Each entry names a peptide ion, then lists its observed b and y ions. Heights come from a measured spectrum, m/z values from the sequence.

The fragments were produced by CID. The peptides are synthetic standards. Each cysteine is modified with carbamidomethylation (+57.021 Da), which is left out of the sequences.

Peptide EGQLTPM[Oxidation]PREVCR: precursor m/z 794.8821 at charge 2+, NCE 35
315.130,3 b3
335.150,3 y2
428.214,3 b4
434.218,12 y3
482.229,1 y7^2
529.262,4 b5
530.755,7 y8^2
563.261,5 y4
578.277,1 b10^2
581.279,6 y9^2
626.314,2 b6
637.821,6 y10^2
701.850,7 y11^2
730.361,100 y12^2
773.350,14 b7
816.414,7 y6
963.450,1 y7
1026.504,3 b9
1060.503,1 y8
1155.546,9 b10
1161.550,1 y9
1254.615,1 b11
1274.634,1 y10
1414.645,5 b12

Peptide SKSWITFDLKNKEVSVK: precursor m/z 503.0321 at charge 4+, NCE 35
147.113,1 y1
152.087,1 b3^2
167.110,1 y3^2
216.134,2 b2
245.126,1 b4^2
246.181,2 y2
268.492,1 y7^3
281.166,1 y5^2
301.668,1 b5^2
303.166,1 b3
311.191,1 y8^3
333.213,2 y3
345.213,1 y6^2
348.885,4 y9^3
352.192,3 b6^2
387.228,2 y10^3
402.889,2 b10^3
425.727,1 b7^2
432.282,3 y4
436.250,7 y11^3
466.282,4 y8^2
469.933,14 y12^3
483.240,6 b8^2
489.246,100 b4
522.824,5 y9^2
526.616,1 b13^3
561.324,4 y5
569.654,3 y14^3
580.338,15 y10^2
588.649,3 b15^3
598.665,20 y15^3
602.330,5 b5
603.830,2 b10^2
621.672,6 b16^3
653.872,19 y11^2
660.851,2 b11^2
689.419,4 y6
703.377,3 b6
704.396,27 y12^2
724.898,2 b12^2
760.938,9 y13^2
789.420,1 b13^2
803.462,1 y7
850.446,1 b7
853.977,1 y14^2
882.470,1 b15^2
897.493,1 y15^2
931.557,1 y8
965.473,1 b8
1044.641,1 y9
1078.557,1 b9

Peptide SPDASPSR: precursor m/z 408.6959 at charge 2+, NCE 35
175.119,6 y1
185.092,22 b2
223.622,1 y4^2
259.140,1 y5^2
262.151,2 y2
300.119,28 b3
316.654,3 y6^2
359.204,47 y3
365.180,100 y7^2
371.156,31 b4
446.236,71 y4
458.188,14 b5
517.273,49 y5
555.241,9 b6
632.300,72 y6
642.273,3 b7
729.353,1 y7

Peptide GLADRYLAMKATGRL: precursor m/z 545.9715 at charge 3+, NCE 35
171.113,2 b2
173.116,1 y3^2
242.150,1 b3
257.143,1 b5^2
259.158,1 y5^2
288.203,1 y2
323.206,7 y6^2
338.674,1 b6^2
345.224,7 y3
357.177,3 b4
388.726,9 y7^2
395.216,3 b7^2
424.245,12 y8^2
430.735,4 b8^2
446.272,35 y4
480.787,26 y9^2
496.255,12 b9^2
513.278,5 b5
517.309,100 y5
560.303,2 b10^2
562.318,3 y10^2
595.821,25 b11^2
640.369,14 y11^2
645.404,28 y6
646.345,17 b12^2
676.341,10 b6
697.882,9 y12^2
733.401,37 y13^2
752.906,22 b14^2
776.445,8 y7
789.425,16 b7
847.482,5 y8
860.462,33 b8
960.566,3 y9
991.503,37 b9
1119.598,1 b10

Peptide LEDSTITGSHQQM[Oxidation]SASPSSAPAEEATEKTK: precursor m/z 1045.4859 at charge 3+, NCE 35
339.195,1 y6^2
358.161,2 b3
376.255,1 y3
445.193,1 b4
468.238,1 y8^2
503.756,1 y9^2
505.298,3 y4
521.246,1 b10^2
546.241,3 b5
552.283,13 y10^2
585.275,1 b11^2
606.346,5 y5
631.317,5 y12^2
649.305,2 b12^2
659.325,5 b6
674.833,3 y13^2
677.383,11 y6
722.822,2 b13^2
723.360,71 y14^2
760.372,4 b7
766.876,28 y15^2
801.857,2 b15^2
802.394,6 y16^2
806.425,16 y7
817.394,2 b8
845.910,13 y17^2
893.899,2 b17^2
904.426,4 b9
919.428,8 y18^2
935.468,6 y8
937.415,6 b18^2
980.931,4 b19^2
983.457,5 y19^2
1006.505,9 y9
1016.450,17 b20^2
1064.976,1 b21^2
1103.558,100 y10
1159.532,9 y22^2
1165.016,2 b23^2
1169.543,6 b11
1174.595,12 y11
1229.537,12 b24^2
1261.627,11 y12
1265.056,3 b25^2
1297.602,7 b12
1315.580,4 b26^2
1345.632,6 y26^2
1348.659,8 y13
1380.101,1 b27^2
1389.148,2 y27^2
1444.149,2 b28^2
1445.712,51 y14
1446.662,48 y28^2
1494.672,2 b29^2
1531.669,2 b14
1532.744,17 y15
1602.706,15 b15
1603.781,9 y16
1689.738,20 b16
1690.813,16 y17
1786.791,1 b17
1837.848,1 y18
1873.823,1 b18
1960.855,1 b19